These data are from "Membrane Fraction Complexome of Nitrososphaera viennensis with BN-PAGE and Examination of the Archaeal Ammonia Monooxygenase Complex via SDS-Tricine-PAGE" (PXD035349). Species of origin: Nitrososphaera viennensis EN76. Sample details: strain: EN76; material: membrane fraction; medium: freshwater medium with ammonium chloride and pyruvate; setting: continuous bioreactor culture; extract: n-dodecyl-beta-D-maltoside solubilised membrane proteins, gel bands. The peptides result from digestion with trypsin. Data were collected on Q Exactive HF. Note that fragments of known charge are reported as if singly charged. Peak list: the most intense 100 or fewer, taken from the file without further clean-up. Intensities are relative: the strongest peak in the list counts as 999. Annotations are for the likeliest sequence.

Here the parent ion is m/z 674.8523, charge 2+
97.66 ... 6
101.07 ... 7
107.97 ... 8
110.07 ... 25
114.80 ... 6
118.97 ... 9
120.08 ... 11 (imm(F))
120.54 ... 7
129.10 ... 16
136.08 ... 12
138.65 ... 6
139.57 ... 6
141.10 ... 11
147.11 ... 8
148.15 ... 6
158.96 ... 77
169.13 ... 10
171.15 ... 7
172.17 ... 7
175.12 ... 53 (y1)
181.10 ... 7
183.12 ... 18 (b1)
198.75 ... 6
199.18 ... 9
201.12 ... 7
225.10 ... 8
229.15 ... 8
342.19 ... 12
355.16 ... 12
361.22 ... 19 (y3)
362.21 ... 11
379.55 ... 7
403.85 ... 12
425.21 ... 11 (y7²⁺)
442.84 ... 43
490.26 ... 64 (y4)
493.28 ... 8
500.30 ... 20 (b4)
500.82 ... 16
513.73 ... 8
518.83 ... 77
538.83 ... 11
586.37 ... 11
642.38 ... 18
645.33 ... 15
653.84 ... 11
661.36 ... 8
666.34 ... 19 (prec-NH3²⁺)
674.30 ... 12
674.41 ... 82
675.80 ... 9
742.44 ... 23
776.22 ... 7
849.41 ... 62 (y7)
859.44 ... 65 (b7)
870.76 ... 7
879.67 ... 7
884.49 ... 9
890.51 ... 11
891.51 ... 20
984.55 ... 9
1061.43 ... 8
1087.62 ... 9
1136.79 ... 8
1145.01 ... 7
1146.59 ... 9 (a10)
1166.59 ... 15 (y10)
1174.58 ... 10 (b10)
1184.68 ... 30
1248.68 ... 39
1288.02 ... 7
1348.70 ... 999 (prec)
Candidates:
1. [+26.0157]-RGFLPFDESVR, 0.85
2. something else, 0.15
PTMs: an acetaldehyde adduct on the N-terminus
Monoisotopic mass: 1347.6935 Da
Measured neutral mass: 1347.690 Da
Residues the ladder does not order: G2-L4, P5-D7, S9-V10